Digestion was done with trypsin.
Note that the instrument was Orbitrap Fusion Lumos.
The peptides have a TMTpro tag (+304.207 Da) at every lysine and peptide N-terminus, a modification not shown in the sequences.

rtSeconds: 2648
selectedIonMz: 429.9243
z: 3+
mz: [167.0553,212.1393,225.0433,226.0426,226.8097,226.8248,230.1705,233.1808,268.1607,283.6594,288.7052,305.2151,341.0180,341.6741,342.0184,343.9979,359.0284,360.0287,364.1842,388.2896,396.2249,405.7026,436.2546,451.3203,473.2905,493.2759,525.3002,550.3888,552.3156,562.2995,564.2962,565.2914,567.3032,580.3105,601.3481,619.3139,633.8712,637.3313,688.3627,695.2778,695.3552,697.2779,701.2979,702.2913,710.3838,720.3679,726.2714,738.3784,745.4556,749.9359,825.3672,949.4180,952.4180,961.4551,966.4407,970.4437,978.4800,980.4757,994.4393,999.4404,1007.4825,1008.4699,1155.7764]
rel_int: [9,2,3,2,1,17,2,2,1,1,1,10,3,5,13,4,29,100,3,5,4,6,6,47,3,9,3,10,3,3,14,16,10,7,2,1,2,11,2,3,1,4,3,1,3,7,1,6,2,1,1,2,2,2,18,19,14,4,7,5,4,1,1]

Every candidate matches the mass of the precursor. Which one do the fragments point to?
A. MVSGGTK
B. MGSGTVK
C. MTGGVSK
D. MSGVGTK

Pick B, MGSGTVK. Compare the matched b and y ions: 2 for A, 7 for B, 2 for C and 3 for D.

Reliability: high, 99%
Annotated peaks: 305.2151 whole tag, 436.2546 b1, 451.3203 y1, 493.2759 b2, 550.3888 y2, 552.3156 a3, 562.2995 b3-H2O, 580.3105 b3, 619.3139 b4-H2O, 637.3313 b4, 710.3838 a5, 720.3679 b5-H2O, 738.3784 b5